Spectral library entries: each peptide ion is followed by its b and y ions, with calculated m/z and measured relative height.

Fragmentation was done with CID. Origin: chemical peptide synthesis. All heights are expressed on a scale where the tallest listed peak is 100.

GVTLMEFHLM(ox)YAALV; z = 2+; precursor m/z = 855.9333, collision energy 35
"302.21","1" = y3
"371.23","1" = b4
"373.24","1" = y4
"458.22","1" = b8^2+
"502.27","1" = b5
"536.31","1" = y5
"540.78","1" = y9^2+
"588.28","1" = b10^2+
"631.31","2" = b6
"669.81","8" = b11^2+
"683.34","2" = y6
"705.33","16" = b12^2+
"727.36","2" = y12^2+
"740.85","100" = b13^2+
"778.38","3" = b7
"796.43","6" = y7
"797.39","93" = b14^2+
"827.42","5" = y14^2+
"915.44","1" = b8
"933.49","1" = y8
"1028.52","1" = b9
"1080.55","1" = y9
"1175.56","7" = b10
"1209.60","1" = y10
"1338.62","7" = b11
"1409.66","7" = b12
"1480.70","15" = b13

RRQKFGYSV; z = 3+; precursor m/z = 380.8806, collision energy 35
"118.09","13" = y1
"157.11","1" = b2^2+
"205.12","17" = y2
"221.14","1" = b3^2+
"285.19","1" = b4^2+
"313.21","4" = b2
"350.69","4" = y6^2+
"358.72","2" = b5^2+
"368.18","1" = y3
"387.23","2" = b6^2+
"414.72","1" = y7^2+
"425.20","1" = y4
"441.27","1" = b3
"468.76","81" = b7^2+
"492.77","1" = y8^2+
"512.28","100" = b8^2+
"572.27","1" = y5
"700.37","1" = y6
"773.45","1" = b6
"828.43","1" = y7
"936.52","1" = b7

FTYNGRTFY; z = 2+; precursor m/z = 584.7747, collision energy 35
"182.08","12" = y1
"249.12","35" = b2
"322.16","1" = y5^2+
"329.15","9" = y2
"370.18","1" = b6^2+
"379.19","1" = y6^2+
"412.19","4" = b3
"420.70","2" = b7^2+
"430.20","4" = y3
"460.72","42" = y7^2+
"494.24","43" = b8^2+
"511.24","7" = y8^2+
"526.23","9" = b4
"586.30","1" = y4
"643.32","39" = y5
"739.35","20" = b6
"757.36","54" = y6
"840.40","13" = b7
"920.43","100" = y7
"987.47","34" = b8
"1021.47","8" = y8

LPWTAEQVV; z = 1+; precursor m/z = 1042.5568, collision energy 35
"345.21","1" = y3
"397.22","4" = b3
"474.26","1" = y4
"498.27","5" = b4
"545.29","1" = y5
"569.31","7" = b5
"646.34","3" = y6
"698.35","20" = b6
"826.41","39" = b7
"832.42","3" = y7
"925.48","100" = b8
"929.47","4" = y8

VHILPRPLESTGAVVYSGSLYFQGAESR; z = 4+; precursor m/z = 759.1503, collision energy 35
"232.15","1" = b4^2+
"237.13","3" = b2
"260.13","1" = y5^2+
"262.15","12" = y2
"324.16","1" = y6^2+
"350.22","3" = b3
"352.55","3" = b9^3+
"391.19","14" = y3
"407.26","2" = b7^2+
"415.24","2" = b11^3+
"434.25","2" = b12^3+
"462.23","16" = y4
"463.30","7" = b4
"479.22","10" = y8^2+
"519.25","58" = y5
"523.98","17" = b15^3+
"528.32","4" = b9^2+
"535.77","14" = y9^2+
"560.36","9" = b5
"578.33","39" = b16^3+
"579.28","11" = y10^2+
"607.34","25" = b17^3+
"607.79","44" = y11^2+
"622.36","8" = b11^2+
"626.35","20" = b18^3+
"647.31","31" = y6
"651.31","26" = y12^2+
"655.36","9" = b19^3+
"686.39","60" = b13^2+
"716.46","83" = b6
"732.84","48" = y13^2+
"735.92","65" = b14^2+
"747.41","30" = b21^3+
"782.38","9" = y14^2+
"785.46","100" = b15^2+
"794.38","57" = y7
"813.51","5" = b7
"825.42","10" = y23^3+
"831.91","11" = y15^2+
"839.12","59" = b23^3+
"857.77","9" = y24^3+
"866.99","30" = b16^2+
"867.43","40" = y16^2+
"881.80","10" = b25^3+
"895.46","12" = y25^3+
"895.94","12" = y17^2+
"910.51","34" = b17^2+
"924.82","14" = b26^3+
"926.59","2" = b8
"939.02","29" = b18^2+
"946.46","16" = y18^2+
"953.83","11" = b27^3+
"957.44","73" = y8
"978.84","4" = y27^3+
"982.53","43" = b19^2+
"1039.08","41" = b20^2+
"1054.50","3" = y20^2+
"1055.64","6" = b9
"1070.53","19" = y9
"1120.61","28" = b21^2+
"1142.67","2" = b10
"1157.56","6" = y10
"1159.57","5" = y22^2+
"1194.14","4" = b22^2+
"1214.58","7" = y11
"1237.62","2" = y23^2+
"1243.72","3" = b11
"1286.68","2" = b24^2+
"1300.74","2" = b12
"1301.61","4" = y12
"1342.69","2" = y25^2+
"1371.77","5" = b13
"1386.72","1" = b26^2+
"1464.68","1" = y13
"1563.74","1" = y14
"1569.91","1" = b15
"1790.87","1" = y17

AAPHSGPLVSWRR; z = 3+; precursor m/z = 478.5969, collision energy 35
"143.08","1" = b2
"166.11","1" = y2^2+
"175.12","2" = y1
"189.10","1" = b4^2+
"240.13","1" = b3
"259.15","1" = y3^2+
"261.13","1" = b6^2+
"302.67","1" = y4^2+
"331.22","1" = y2
"352.20","1" = y5^2+
"366.20","1" = b8^2+
"377.19","5" = b4
"408.75","1" = y6^2+
"415.73","1" = b9^2+
"464.23","4" = b5
"485.78","7" = y8^2+
"517.30","1" = y3
"521.25","1" = b6
"529.30","67" = y9^2+
"597.83","37" = y10^2+
"618.30","1" = b7
"630.34","7" = b12^2+
"646.35","100" = y11^2+
"681.87","1" = y12^2+
"703.40","1" = y5
"731.38","2" = b8
"830.45","1" = b9
"1057.59","1" = y9
"1103.56","1" = b11

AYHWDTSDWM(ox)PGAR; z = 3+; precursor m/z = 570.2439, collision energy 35
"175.12","1" = y1
"186.59","1" = b3^2+
"200.62","7" = y4^2+
"235.11","1" = b2
"246.16","1" = y2
"274.14","4" = y5^2+
"279.63","1" = b4^2+
"303.18","3" = y3
"337.14","1" = b5^2+
"372.17","1" = b3
"400.23","100" = y4
"424.69","3" = y7^2+
"468.21","2" = y8^2+
"488.69","10" = b8^2+
"518.73","1" = y9^2+
"547.27","19" = y5
"576.24","1" = y10^2+
"581.73","11" = b9^2+
"655.25","64" = b10^2+
"669.28","1" = y11^2+
"673.27","2" = b5
"703.78","1" = b11^2+
"732.29","1" = b12^2+
"733.35","6" = y6
"737.81","1" = y12^2+
"767.81","4" = b13^2+
"774.32","2" = b6
"819.34","1" = y13^2+
"848.37","2" = y7
"861.35","3" = b7
"935.40","1" = y8
"976.38","11" = b8
"1036.45","1" = y9
"1151.48","1" = y10
"1162.46","4" = b9
"1309.49","4" = b10

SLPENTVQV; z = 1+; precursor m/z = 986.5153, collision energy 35
"298.18","1" = b3
"345.21","1" = y3
"427.22","1" = b4
"446.26","1" = y4
"541.26","12" = b5
"560.30","2" = y5
"642.31","4" = b6
"689.35","1" = y6
"741.38","21" = b7
"786.40","100" = y7
"869.44","13" = b8
"899.48","1" = y8

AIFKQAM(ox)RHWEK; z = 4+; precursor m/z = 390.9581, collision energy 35
"147.11","1" = y1
"185.13","3" = b2
"200.44","1" = y4^3+
"252.47","1" = y5^3+
"276.16","1" = y2
"294.68","1" = b5^2+
"300.15","1" = y4^2+
"301.48","1" = y6^3+
"321.51","1" = b8^3+
"325.16","1" = y7^3+
"330.20","1" = b6^2+
"332.20","1" = b3
"367.20","1" = b9^3+
"367.85","1" = y8^3+
"378.20","1" = y5^2+
"429.23","1" = b10^3+
"459.57","100" = y10^3+
"462.23","1" = y3
"472.24","1" = b11^3+
"481.77","1" = b8^2+
"487.24","1" = y7^2+
"497.26","6" = y11^3+
"550.30","1" = b9^2+
"551.27","4" = y8^2+
"588.35","1" = b5
"599.29","1" = y4
"643.33","1" = b10^2+
"659.39","1" = b6
"688.85","1" = y10^2+
"755.39","1" = y5
"806.42","1" = b7
"973.47","1" = y7